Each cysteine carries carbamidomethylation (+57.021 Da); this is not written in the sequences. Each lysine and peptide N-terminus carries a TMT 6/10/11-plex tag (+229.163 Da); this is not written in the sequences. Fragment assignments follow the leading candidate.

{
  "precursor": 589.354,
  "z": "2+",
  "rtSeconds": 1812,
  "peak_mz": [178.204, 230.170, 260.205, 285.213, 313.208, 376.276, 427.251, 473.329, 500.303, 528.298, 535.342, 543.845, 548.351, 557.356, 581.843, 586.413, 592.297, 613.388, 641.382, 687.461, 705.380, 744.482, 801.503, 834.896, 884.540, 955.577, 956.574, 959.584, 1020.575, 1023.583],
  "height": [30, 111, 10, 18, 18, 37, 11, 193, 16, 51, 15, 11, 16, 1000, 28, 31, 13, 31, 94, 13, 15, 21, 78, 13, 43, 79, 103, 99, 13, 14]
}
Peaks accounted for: y1 at 376.276; y2 at 473.329; y3 at 586.413; y4 at 687.461; y5 at 744.482; y6 at 801.503; b4 at 592.297; b5 at 705.380; b3-64 at 427.251; b4-64 at 528.298; b5-64 at 641.382; precursor-64^2+ at 557.356; whole tag at 230.170
Best candidate: M(ox)GGTLPK, secure
Modified residues: oxidation on M1 | Calculated mass: 1176.6942 Da | Bonds covered: 6 of 6 | Observed mass: 1176.693 Da | Stretches of unproven order: none

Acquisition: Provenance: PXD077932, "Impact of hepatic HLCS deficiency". The sample comes from Mus musculus. Recorded for this sample: run type: fraction series; material: liver; genotype: Hlcs floxed; time: 24 h fasted; tmt mix: eGFP-injected control and iCre-injected Hlcs liver knockout; fraction: 4. The digesting enzyme was trypsin. Spectra from Orbitrap Fusion Lumos, fragmentation method HCD.